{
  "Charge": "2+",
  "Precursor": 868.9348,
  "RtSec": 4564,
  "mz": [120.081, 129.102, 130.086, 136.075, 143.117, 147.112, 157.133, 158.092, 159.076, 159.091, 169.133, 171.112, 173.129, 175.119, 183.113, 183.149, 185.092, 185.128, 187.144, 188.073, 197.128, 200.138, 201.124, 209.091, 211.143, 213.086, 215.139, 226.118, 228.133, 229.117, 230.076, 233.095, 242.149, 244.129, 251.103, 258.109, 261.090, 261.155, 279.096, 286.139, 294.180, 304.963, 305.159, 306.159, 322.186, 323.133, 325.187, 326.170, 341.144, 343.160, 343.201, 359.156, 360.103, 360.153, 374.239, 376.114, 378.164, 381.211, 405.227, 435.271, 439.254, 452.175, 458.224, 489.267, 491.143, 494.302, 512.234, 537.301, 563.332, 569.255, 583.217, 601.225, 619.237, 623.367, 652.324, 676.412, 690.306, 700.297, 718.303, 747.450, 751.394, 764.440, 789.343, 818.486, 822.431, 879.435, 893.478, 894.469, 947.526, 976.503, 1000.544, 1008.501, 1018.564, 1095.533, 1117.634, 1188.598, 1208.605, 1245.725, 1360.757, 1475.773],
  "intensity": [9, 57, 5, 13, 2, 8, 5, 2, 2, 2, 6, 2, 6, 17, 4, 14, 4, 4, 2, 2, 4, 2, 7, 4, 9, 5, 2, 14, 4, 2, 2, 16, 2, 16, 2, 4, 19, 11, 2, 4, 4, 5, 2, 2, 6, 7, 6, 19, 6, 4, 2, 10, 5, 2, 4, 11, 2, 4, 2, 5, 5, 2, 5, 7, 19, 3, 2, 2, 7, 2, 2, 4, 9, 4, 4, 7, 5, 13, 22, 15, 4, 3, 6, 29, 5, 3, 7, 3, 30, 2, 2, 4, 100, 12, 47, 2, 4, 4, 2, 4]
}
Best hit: MEDDKVAEAAIQIFR isolated at M+1
Estimated confidence: 0.90
PTMs: none
Molecular formula: C75H122N20O25S
Calculated mass: 1734.8611 Da
Peak assignments: y9 at 1018.564; y10 at 1117.634; y8 at 947.526; y7 at 818.486; b6 at 718.303; b2 at 261.090; b4 at 491.143; y1 at 175.119; a2 at 233.095; internal DK at 244.129; y6 at 747.450; b6-H2O at 700.297; b3 at 376.114; internal DDK at 359.156; b5 at 619.237; immonium F at 120.081; y4 at 563.332; y5 at 676.412; b7 at 789.343; y2 at 322.186; a6 at 690.306; internal DDKV at 458.224; internal AI-CO at 157.133; y3 at 435.271; internal EDD at 360.103; internal AI at 185.128; y13 at 1475.773; internal AEAA at 343.160; y11 at 1245.725; b5-H2O at 601.225; y11^2 at 623.367; internal VA at 171.112; internal IQ at 242.149; y1-NH3 at 158.092; y12 at 1360.757; y2-NH3 at 305.159; internal VA-CO at 143.117

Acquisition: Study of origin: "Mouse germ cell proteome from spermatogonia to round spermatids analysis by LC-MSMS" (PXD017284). Organism(s): Mus musculus. Experimental condition: material: male germ cells; fraction: fraction 2. Cleavage enzyme: trypsin. How were the spectra acquired? On Q Exactive HF, using HCD.